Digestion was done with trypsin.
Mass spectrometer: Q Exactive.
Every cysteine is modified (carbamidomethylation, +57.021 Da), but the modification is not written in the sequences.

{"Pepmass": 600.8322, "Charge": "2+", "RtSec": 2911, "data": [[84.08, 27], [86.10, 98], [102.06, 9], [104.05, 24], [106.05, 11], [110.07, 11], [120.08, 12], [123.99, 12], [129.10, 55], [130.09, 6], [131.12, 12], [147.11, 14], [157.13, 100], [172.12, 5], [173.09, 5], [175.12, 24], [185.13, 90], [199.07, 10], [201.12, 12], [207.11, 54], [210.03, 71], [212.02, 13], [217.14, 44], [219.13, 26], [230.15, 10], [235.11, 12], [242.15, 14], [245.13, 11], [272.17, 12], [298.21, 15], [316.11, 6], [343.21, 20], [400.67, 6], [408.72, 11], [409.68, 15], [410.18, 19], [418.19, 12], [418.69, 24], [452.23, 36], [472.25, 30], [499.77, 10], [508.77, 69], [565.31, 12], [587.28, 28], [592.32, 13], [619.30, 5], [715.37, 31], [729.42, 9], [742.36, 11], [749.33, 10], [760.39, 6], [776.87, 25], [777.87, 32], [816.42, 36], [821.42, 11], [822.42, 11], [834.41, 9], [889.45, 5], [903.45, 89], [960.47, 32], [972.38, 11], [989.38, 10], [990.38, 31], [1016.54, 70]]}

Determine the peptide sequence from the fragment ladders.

Since the precursor at m/z 600.8322 has charge 2+, its neutral mass is 1199.650 Da.

y ions, from the C-terminus, starting at water plus a proton (19.018):
y1 175.12: +156.10 = R
y2 272.17: +97.05 = P
y3 343.21: +71.04 = A
y4 472.25: +129.04 = E
y5 587.28: +115.03 = D
y6 715.37: +128.09 = K
y7 816.42: +101.05 = T
y8 903.45: +87.03 = S
y9 1016.54: +113.09 = L/I
MH+ exceeds the last y ion by 184.12, corresponding to a gap (could be A + L/I, in either order)

We read the b series from the N-terminus, starting from a proton (1.007):
b2 185.13: +184.12 = a gap (could be A + L/I, in either order)
b3 298.21: +113.08 = L/I
b ion 729.42: +431.21 = an open gap

The steps fix (184.12 Da)LSTKDEAPR, where a mass stands for residues that they leave open. L stands for leucine or isoleucine, which have the same mass.

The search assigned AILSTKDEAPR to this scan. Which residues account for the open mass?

- AI: calculated 184.121, observed 184.12
The whole peptide comes to 1199.651 Da, against 1199.650 measured.

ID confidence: firm
Fragment assignments:
* 175.12 = y1
* 272.17 = y2
* 343.21 = y3
* 472.25 = y4
* 587.28 = y5
* 715.37 = y6
* 816.42 = y7
* 408.72 = y7(2+)
* 903.45 = y8
* 452.23 = y8(2+)
* 1016.54 = y9
* 508.77 = y9(2+)
* 565.31 = y10(2+)
* 185.13 = b2
* 298.21 = b3
* 729.42 = b7
* 499.77 = y9-H2O(2+)
* 157.13 = a2
* 592.32 = prec-NH3(2+)
* 201.12 = internal LS
* 230.15 = internal TK
* 316.11 = internal DEA
* 84.08 = K-NH3 immonium
* 86.10 = L/I immonium
* 102.06 = E immonium